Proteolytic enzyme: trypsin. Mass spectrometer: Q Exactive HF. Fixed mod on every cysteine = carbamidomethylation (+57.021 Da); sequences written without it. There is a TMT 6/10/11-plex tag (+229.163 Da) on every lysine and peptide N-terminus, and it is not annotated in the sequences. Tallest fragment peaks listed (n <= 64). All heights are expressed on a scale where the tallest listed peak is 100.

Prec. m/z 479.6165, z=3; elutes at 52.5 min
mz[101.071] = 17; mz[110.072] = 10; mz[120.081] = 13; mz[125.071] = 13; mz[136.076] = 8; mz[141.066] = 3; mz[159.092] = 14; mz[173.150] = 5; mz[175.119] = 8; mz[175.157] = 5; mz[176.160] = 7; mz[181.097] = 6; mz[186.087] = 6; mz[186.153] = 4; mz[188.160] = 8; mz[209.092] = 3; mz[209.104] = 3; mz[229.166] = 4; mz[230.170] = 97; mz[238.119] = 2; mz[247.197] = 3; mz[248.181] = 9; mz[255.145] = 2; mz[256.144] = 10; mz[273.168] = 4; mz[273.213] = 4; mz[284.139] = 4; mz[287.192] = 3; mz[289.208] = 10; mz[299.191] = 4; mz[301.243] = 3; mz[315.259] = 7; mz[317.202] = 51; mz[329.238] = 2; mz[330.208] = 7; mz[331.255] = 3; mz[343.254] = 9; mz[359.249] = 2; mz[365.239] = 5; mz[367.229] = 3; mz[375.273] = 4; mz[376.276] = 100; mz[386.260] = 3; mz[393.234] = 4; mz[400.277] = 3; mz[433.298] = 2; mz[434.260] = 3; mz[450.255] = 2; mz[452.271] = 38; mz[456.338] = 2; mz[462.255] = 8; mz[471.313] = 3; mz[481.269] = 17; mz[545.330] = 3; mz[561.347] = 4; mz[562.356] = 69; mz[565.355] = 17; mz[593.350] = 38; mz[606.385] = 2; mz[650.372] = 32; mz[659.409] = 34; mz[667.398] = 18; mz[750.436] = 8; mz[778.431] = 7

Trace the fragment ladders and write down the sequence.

In neutral form, the 3+ precursor at m/z 479.6165 has a mass of 1435.828 Da.

In the y series, reading runs from the C-terminus and begins at water plus a proton (19.018):
y1 376.276: +357.258 = K(+229.16)
y2 562.356: +186.080 = W
y3 659.409: +97.053 = P
How far from the last y ion to MH+? 777.43 = a gap (residues unknown)

With a proton (1.007) as the starting point, the b ladder from the N-terminus reads:
b1 317.202: +316.195 = S with the terminal +229.16
b3 593.350: +276.148 = a gap, perhaps L/I + Y
b4 650.372: +57.022 = G
b5 778.431: +128.059 = Q
Step from the last b ion to MH+ less water: 640.39 = a gap (residues unknown)

Combined: S<gap 276.148>GQPWK. These steps give only the mass of each gap.

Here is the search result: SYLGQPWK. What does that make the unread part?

- YL: calculated 276.147, observed 276.148
Total: 1435.823 Da calculated, 1435.828 Da from the precursor.

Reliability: 0.99
Peaks accounted for: 376.276 [y(1)], 562.356 [y(2)], 659.409 [y(3)], 330.208 [y(3)++], 317.202 [b(1)], 593.350 [b(3)], 650.372 [b(4)], 778.431 [b(5)], 359.249 [y(1)-NH3], 545.330 [y(2)-NH3], 273.168 [y(2)-NH3++], 462.255 [b(2)-H2O], 289.208 [a(1)], 452.271 [a(2)], 565.355 [a(3)], 750.436 [a(5)], 186.087 [internal GQ], 256.144 [internal PW-CO], 284.139 [internal PW], 101.071 [immonium Q], 136.076 [immonium Y], 159.092 [immonium W], 230.170 [tag ion]